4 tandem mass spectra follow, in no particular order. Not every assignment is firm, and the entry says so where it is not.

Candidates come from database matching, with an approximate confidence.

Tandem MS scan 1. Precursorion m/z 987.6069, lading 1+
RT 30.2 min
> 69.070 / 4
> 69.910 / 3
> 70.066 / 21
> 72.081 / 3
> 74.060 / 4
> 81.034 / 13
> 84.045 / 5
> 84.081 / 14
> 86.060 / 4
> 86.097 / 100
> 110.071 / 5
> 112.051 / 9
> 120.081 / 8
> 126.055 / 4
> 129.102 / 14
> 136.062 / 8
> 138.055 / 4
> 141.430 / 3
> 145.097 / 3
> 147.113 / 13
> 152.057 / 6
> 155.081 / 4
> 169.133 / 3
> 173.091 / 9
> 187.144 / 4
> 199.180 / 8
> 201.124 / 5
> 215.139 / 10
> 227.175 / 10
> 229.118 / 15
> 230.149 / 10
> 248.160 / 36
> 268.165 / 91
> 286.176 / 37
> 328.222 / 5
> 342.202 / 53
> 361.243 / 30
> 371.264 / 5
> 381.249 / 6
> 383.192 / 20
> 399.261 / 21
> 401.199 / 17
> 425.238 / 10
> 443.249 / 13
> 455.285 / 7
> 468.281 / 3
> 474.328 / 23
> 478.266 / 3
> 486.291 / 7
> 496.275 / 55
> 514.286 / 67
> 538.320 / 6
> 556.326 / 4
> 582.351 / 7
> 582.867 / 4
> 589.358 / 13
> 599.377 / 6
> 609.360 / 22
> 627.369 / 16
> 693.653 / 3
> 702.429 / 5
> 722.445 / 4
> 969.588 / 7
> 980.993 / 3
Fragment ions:
y1 +K	147.113
y2 +T	248.160
y3 +L	361.243
y4 +I	474.328
y5 +D	589.358
b2 +AT	173.091
b3 +I	286.176
b4 +I	399.261
b5 +D	514.286
b6 +I	627.369
y1-18	129.102
y2-18	230.149
b4-18	381.249
b5-18	496.275
b6-18	609.360
b7-18	722.445
a2	145.097
a4	371.264
a5	486.291
a6	599.377
precursor-18	969.588
internal TI-28	187.144
internal II-28	199.180
internal ID-28	201.124
internal TI	215.139
internal II	227.175
internal ID	229.118
internal TII	328.222
internal IID	342.202
internal TIID	443.249
internal IIDI	455.285
imm. T	74.060
imm. K-17	84.081
imm. L/I	86.097
Shortlist:
* ATIIDILTK, probability 99%
Organism: Homo sapiens

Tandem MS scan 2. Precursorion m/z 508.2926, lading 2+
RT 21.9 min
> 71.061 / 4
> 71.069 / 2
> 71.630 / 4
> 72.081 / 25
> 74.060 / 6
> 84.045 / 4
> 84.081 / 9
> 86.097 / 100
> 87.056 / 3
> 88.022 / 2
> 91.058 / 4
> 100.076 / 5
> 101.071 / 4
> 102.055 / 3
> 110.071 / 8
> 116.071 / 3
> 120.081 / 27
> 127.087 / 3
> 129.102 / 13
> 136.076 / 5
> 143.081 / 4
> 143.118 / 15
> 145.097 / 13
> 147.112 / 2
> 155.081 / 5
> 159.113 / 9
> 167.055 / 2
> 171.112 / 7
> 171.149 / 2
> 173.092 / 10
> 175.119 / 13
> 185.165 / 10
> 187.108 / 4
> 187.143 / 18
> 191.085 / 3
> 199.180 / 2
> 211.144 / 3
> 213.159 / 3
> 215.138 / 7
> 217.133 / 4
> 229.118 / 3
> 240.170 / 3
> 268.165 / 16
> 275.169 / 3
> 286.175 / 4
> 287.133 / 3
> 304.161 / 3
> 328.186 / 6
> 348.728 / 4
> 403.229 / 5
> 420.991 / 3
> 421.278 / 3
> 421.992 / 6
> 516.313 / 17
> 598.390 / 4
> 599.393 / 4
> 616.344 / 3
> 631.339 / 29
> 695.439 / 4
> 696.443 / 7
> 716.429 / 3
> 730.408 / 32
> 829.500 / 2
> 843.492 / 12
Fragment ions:
y1 +R	175.119
y2 +E	304.161
y3 +V	403.229
y4 +L	516.313
y5 +D	631.339
y6 +V	730.408
y7 +I	843.492
b2 +AT	173.092
b3 +I	286.175
y2-17	287.133
b2-18	155.081
b3-18	268.165
a2	145.097
internal IV-28	185.165
internal TI-28	187.143
internal IV	213.159
internal TI	215.138
internal DL	229.118
internal IVD	328.186
imm. V	72.081
imm. T	74.060
imm. E-18	84.045
imm. L/I	86.097
imm. E	102.055
Shortlist:
* ATIVDLVER, probability 99%
Organism: Homo sapiens

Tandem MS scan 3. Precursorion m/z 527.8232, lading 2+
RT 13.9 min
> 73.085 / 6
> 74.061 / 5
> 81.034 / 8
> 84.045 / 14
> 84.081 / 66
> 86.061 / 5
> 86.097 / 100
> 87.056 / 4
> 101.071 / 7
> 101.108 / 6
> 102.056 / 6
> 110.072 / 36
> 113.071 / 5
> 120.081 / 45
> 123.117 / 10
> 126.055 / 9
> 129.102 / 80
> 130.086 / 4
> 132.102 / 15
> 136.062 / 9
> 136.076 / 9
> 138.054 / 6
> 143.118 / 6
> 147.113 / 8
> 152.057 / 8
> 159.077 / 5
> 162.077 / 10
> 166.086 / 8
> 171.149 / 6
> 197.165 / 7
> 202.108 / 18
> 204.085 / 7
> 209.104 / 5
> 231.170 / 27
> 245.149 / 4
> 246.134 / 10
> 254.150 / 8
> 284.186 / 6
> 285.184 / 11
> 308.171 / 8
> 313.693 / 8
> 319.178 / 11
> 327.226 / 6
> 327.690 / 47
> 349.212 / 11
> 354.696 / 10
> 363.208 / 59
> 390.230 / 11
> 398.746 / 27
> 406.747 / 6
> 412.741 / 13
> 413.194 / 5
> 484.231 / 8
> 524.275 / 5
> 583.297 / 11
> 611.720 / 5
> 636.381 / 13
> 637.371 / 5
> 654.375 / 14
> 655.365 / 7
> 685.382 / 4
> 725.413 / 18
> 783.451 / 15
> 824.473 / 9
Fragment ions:
y1 +I	132.102
y2 +V	231.170
b5	654.375
b5(2+)	327.690
b6 +A	725.413
b6(2+)	363.208
b7 +V	824.473
b7(2+)	412.741
b5-17(2+)	319.178
b6-17(2+)	354.696
a1	101.108
internal HA	209.104
internal HAV	308.171
internal FQH	413.194
internal FQHA	484.231
imm. Q-17	84.045
imm. K-17	84.081
imm. L/I	86.097
imm. Q	101.071
imm. H	110.072
imm. F	120.081
Shortlist:
* KIFQHAVVI, probability 35%

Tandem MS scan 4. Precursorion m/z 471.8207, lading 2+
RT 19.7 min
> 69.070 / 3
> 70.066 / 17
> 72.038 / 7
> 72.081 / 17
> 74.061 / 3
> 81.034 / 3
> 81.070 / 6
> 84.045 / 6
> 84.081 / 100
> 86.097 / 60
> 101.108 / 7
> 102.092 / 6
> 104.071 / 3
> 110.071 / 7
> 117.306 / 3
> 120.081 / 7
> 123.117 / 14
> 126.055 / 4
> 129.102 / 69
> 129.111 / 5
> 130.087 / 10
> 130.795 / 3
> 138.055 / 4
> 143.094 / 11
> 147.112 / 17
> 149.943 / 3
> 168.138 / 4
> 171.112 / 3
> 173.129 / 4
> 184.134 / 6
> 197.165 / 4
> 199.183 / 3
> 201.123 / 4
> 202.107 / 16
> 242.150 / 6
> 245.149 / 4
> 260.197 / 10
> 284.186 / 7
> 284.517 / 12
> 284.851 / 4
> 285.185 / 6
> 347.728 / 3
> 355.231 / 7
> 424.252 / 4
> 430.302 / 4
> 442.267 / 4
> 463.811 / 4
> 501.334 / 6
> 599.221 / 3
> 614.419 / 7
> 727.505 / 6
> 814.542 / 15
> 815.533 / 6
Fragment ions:
y1 +K	147.112
y2 +L	260.197
y4 +GL	430.302
y5 +A	501.334
y6 +L	614.419
y7 +L	727.505
y8 +S	814.542
y1-18	129.102
y1-17	130.087
a1	101.108
internal LAG	242.150
internal LLAG	355.231
imm. K-17	84.081
imm. L/I	86.097
Shortlist:
* KSLLAGLLK, probability 99%
Organism: Homo sapiens

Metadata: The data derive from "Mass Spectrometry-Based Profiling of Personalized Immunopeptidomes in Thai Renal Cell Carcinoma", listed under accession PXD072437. The biological material was derived from Homo sapiens. Immunopeptidomes of renal cell carcinoma tumours from 13 patients were profiled to find tumour-specific HLA class I ligands and neoantigens. Patient exome sequencing gave personalised protein databases. Peptides were identified by database search and de novo sequencing, and each tumour's peptides were fractionated and run as a fraction series. Tissue pulverised and lysed; HLA class I complexes immunopurified with W6/32 antibody on Protein G; peptides eluted in 10% acetic acid; offline RP-HPLC into 11 pooled fractions; nano LC-MS/MS on Q Exactive, label-free. Protease digestion: not performed. Data were collected on Q Exactive HF.